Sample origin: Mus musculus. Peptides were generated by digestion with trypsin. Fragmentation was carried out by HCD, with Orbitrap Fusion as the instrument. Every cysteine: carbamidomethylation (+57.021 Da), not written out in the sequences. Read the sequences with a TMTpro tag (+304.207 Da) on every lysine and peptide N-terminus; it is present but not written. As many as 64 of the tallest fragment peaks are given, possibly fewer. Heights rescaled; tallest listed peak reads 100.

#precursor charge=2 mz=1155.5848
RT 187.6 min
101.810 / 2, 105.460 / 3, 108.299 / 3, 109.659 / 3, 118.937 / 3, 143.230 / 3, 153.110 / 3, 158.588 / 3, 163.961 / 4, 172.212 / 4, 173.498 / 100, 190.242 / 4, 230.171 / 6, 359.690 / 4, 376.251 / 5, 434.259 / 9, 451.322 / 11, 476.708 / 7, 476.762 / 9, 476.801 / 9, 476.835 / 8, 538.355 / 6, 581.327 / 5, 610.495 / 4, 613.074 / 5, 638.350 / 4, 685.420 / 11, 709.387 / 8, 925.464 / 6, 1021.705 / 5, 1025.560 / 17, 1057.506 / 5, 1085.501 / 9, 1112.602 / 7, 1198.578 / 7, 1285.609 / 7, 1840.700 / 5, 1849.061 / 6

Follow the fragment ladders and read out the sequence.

Converting the precursor at m/z 1155.5848 (2+) to neutral mass gives 2309.155 Da.

y ladder from the C-terminus, baseline water + proton = 19.018:
y1 451.322: +432.304 = K(+304.21)
y2 538.355: +87.033 = S
y3 685.420: +147.065 = F
y? 1025.560: +340.140 = an unassigned stretch
y? 1112.602: +87.042 = S
From the last y ion to the intact peptide (MH+): 1197.56 = an unassigned stretch

b series from the N-terminal end, starting value H+ (1.007):
b1 434.259: +433.252 = E with the terminal +304.21
b2 581.327: +147.068 = F
b3 638.350: +57.023 = G
b4 709.387: +71.037 = A
b6 925.464: +216.077 = maybe D + T, or E + S; order not shown
b7 1085.501: +160.037 = C(+57.02)
b8 1198.578: +113.077 = L/I
b9 1285.609: +87.031 = S

So far the sequence reads EFGA<216.077>CLS<340.140>FSK, with masses in place of the unread parts. Mass does not tell L from I, so L stands for either.

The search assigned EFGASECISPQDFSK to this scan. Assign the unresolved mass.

Gap 216.077 -> SE (216.075)
Gap 340.140 -> PQD (340.138)
The peptide's calculated mass is 2309.149 Da.

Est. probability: 0.99
Ion assignments:
434.259,b1
451.322,y1
538.355,y2
581.327,b2
638.350,b3
685.420,y3
709.387,b4
925.464,b6
1025.560,y6
1057.506,a7
1085.501,b7
1112.602,y7
1198.578,b8
1285.609,b9